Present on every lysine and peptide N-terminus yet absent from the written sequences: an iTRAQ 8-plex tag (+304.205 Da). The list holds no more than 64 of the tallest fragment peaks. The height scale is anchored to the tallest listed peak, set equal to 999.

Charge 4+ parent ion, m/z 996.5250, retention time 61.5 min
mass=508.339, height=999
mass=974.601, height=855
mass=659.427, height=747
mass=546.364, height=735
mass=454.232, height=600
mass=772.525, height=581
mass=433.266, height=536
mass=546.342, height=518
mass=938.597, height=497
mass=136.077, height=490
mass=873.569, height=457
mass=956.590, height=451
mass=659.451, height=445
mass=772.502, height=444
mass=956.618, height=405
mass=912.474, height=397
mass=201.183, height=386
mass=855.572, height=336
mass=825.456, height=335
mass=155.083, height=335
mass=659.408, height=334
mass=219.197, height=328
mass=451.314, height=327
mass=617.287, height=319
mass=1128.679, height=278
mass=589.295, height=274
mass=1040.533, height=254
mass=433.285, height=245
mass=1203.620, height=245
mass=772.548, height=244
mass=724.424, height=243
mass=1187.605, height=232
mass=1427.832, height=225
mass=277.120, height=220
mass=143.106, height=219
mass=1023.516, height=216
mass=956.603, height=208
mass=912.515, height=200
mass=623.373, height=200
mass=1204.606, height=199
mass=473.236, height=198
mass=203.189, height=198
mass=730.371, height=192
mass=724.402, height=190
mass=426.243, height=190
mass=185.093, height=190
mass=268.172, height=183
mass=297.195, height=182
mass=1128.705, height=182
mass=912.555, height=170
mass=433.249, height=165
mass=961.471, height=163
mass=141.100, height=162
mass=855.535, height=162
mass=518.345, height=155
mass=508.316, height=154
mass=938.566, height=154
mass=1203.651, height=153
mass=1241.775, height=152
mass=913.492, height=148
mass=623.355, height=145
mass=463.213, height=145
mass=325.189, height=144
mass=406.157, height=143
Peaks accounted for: y(1)+ +K (451.31), y(2)+ +G (508.34), y(3)+ +D (623.37), y(4)+ +T (724.42), y(5)+ +T (825.46), y(7)+ +QS (1040.53), y(8)+ +Y (1203.62), b(1)+ +Q (433.27), b(2)+ +L (546.36), b(3)+ +L (659.45), b(4)+ +L (772.53), b(5)+ +T (873.57), b(6)+ +T (974.60), b(8)+ +PG (1128.71), b(9)+ +L (1241.78), b(11)+ +GE (1427.83), y(7)-NH3+ (1023.52), b(5)-H2O+ (855.57), b(6)-H2O+ (956.60), int. PG (155.08), int. FE (277.12), int. PGLG (325.19), int. FEE (406.16), int. PGLGE (454.23), imm Y (136.08)
Possible identities:
1) QLLLTTPGLGEYISGSILFEETLYQSTTDGK (confidence 99%)
Molecular formula: C166[13C]14H288N40[15N]2O58
Calculated monoisotopic mass: 3982.1288 Da
Share of listed intensity explained: 48%
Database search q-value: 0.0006
Source protein: Fructose-bisphosphate aldolase (Ahy_B09g099913, A0A444XV97)
Protein positions: 96-126
Order taken from the database: P7-G8, G10-E11, Y12-L23, Q25-S26

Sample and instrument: The biological material was derived from Arachis hypogaea. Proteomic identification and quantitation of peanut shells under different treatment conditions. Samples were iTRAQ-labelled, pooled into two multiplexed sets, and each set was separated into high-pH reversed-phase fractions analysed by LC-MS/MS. Sample conditions: run type: fraction series; material: shell; extract: high-pH reversed-phase peptide fraction; itraq channels: mixed treatment conditions. The protein sample was treated with trypsin for digestion. The spectra were recorded on TripleTOF 5600.